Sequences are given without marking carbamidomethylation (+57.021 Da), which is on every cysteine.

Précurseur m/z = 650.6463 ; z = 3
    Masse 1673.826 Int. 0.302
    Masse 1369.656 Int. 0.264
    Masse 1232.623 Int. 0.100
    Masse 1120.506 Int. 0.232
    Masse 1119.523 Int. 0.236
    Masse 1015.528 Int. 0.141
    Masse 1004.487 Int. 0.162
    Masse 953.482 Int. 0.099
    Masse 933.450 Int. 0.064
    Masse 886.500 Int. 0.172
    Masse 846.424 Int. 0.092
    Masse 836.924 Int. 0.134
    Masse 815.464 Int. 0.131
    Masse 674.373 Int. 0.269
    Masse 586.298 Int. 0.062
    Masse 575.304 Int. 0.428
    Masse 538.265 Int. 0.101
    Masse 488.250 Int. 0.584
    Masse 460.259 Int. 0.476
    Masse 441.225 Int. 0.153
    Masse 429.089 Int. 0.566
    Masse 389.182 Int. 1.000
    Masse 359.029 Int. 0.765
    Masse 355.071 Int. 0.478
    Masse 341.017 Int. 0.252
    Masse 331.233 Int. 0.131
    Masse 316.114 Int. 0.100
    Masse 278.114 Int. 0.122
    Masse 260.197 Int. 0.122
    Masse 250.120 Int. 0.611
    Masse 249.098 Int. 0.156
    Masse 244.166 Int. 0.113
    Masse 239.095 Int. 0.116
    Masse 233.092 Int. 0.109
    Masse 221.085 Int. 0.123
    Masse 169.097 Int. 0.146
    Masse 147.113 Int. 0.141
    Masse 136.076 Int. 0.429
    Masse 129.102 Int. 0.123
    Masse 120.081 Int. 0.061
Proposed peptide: NYGFVHLDASGDVN[+0.9840]EAIK (confidence 95%)
Theoretical neutral mass: 1948.9167 Da; Backbone bonds with an ion: 12 of 17; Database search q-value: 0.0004; Order not fixed by the main ion series: N1-Y2, G3-V5, G11-D12, N14-E15
Peak annotations:
    Masse 1673.826 Int. 0.302 "n/a"
    Masse 1369.656 Int. 0.264 "y13"
    Masse 1232.623 Int. 0.100 "y12"
    Masse 1120.506 Int. 0.232 "n/a"
    Masse 1119.523 Int. 0.236 "y11"
    Masse 1015.528 Int. 0.141 "n/a"
    Masse 1004.487 Int. 0.162 "y10"
    Masse 953.482 Int. 0.099 "n/a"
    Masse 933.450 Int. 0.064 "y9"
    Masse 886.500 Int. 0.172 "n/a"
    Masse 846.424 Int. 0.092 "y8"
    Masse 836.924 Int. 0.134 "y16^2"
    Masse 815.464 Int. 0.131 "n/a"
    Masse 674.373 Int. 0.269 "y6"
    Masse 586.298 Int. 0.062 "n/a"
    Masse 575.304 Int. 0.428 "y5"
    Masse 538.265 Int. 0.101 "n/a"
    Masse 488.250 Int. 0.584 "n/a"
    Masse 460.259 Int. 0.476 "n/a"
    Masse 441.225 Int. 0.153 "GFVH internal"
    Masse 429.089 Int. 0.566 "n/a"
    Masse 389.182 Int. 1.000 "n/a"
    Masse 359.029 Int. 0.765 "n/a"
    Masse 355.071 Int. 0.478 "n/a"
    Masse 341.017 Int. 0.252 "n/a"
    Masse 331.233 Int. 0.131 "y3"
    Masse 316.114 Int. 0.100 "N[+0.9840]EA internal"
    Masse 278.114 Int. 0.122 "b2"
    Masse 260.197 Int. 0.122 "y2"
    Masse 250.120 Int. 0.611 "a2"
    Masse 249.098 Int. 0.156 "n/a"
    Masse 244.166 Int. 0.113 "n/a"
    Masse 239.095 Int. 0.116 "n/a"
    Masse 233.092 Int. 0.109 "n/a"
    Masse 221.085 Int. 0.123 "n/a"
    Masse 169.097 Int. 0.146 "n/a"
    Masse 147.113 Int. 0.141 "y1"
    Masse 136.076 Int. 0.429 "imm. Y"
    Masse 129.102 Int. 0.123 "y1-18"
    Masse 120.081 Int. 0.061 "imm. F"

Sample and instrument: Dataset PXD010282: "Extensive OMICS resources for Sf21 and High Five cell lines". Species in the dataset: Spodoptera frugiperda and Trichoplusia ni. Sample conditions: strain: High Five; material: cells; extract: tryptic peptides, high pH reversed-phase prefractionated; method: MaxQuant Andromeda peak list, HCD FTMS. Proteins were subjected to digestion with trypsin. Multiply charged fragments may be listed at their singly charged m/z, since the data were charge-deconvoluted.